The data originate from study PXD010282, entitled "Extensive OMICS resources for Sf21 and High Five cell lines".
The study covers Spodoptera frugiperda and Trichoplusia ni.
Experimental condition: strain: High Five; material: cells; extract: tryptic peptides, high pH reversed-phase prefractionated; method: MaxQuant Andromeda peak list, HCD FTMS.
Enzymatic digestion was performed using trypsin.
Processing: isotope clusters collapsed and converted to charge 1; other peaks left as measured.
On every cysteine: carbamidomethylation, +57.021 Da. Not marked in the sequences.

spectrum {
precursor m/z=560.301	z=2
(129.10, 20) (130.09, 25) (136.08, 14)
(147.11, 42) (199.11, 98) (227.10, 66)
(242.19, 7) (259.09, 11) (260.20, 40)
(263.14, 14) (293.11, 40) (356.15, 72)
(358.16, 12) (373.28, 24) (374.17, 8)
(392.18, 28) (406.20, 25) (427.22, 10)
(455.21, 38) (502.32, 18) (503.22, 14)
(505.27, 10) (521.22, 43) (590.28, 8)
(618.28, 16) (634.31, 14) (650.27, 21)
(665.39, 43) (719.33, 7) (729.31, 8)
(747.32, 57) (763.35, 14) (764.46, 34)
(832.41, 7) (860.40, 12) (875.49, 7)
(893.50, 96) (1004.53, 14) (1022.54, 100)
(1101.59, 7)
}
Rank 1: PEEVYEIIK
Confidence: secure
Mods: none
Formula: C52H82N10O17
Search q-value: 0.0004
Protein's organism: Trichoplusia ni
Peak assignments: 129.10 (y1-H2O) | 130.09 (y1-NH3) | 136.08 (Imm-Y) | 147.11 (y1) | 199.11 (a2) | 227.10 (b2) | 242.19 (y2-H2O) | 259.09 (internal EE) | 260.20 (y2) | 263.14 (internal VY) | 293.11 (internal YE) | 356.15 (b3) | 358.16 (internal EEV) | 373.28 (y3) | 374.17 (internal EVY-H2O) | 392.18 (internal EVY) | 406.20 (internal YEI) | 427.22 (a4) | 455.21 (b4) | 502.32 (y4) | 505.27 (internal VYEI) | 521.22 (internal EEVY) | 590.28 (a5) | 618.28 (b5) | 665.39 (y5) | 719.33 (a6) | 729.31 (b6-H2O) | 747.32 (b6) | 764.46 (y6) | 832.41 (a7) | 860.40 (b7) | 875.49 (y7-H2O) | 893.50 (y7) | 1004.53 (y8-H2O) | 1022.54 (y8)